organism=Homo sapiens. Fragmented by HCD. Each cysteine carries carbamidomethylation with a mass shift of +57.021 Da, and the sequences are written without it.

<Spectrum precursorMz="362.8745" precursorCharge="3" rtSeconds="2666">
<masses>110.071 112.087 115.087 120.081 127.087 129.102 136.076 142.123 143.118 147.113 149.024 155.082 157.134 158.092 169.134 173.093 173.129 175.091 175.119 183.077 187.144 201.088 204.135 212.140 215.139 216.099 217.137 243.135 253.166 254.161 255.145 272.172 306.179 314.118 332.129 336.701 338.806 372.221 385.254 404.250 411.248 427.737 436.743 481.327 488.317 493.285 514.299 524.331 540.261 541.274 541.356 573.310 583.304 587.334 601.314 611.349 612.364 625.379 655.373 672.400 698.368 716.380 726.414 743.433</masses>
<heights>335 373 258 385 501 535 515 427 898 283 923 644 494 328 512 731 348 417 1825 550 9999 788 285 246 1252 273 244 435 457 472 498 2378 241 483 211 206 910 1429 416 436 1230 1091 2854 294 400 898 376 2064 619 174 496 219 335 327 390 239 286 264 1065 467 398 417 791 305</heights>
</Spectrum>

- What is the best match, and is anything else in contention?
  TLEAMLRPR 99%

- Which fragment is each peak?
  112.087: imm. R-NH3 | 158.092: y1-NH3 | 173.093: internal-EA-CO | 175.119: y1 | 183.077: internal-EA-H2O | 187.144: a2 | 201.088: internal-EA | 215.139: b2 | 243.135: internal-LE | 254.161: y2-H2O | 255.145: y2-NH3 | 272.172: y2 | 314.118: internal-EAM-H2O | 332.129: internal-EAM | 336.701: y5²⁺ | 372.221: y6²⁺ | 411.248: y3-NH3 | 427.737: y7-H2O²⁺ | 436.743: y7²⁺ | 493.285: y8²⁺ | 524.331: y4-NH3 | 541.356: y4 | 655.373: y5-NH3 | 672.400: y5 | 726.414: y6-NH3 | 743.433: y6

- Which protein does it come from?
  AP-3 complex subunit delta-1 (AP3D1, O14617), residues 502 to 510.

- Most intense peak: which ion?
  That's a2 at m/z 187.144, in other words the first 2 residues (TL), charge 1+, minus CO.

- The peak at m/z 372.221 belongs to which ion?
  Ion: y6²⁺. m/z: 372.221. Corresponds to the last 6 residues (AMLRPR), charge 2+.

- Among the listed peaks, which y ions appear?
  y1, y2, y4, y5, y6, y7 and y8.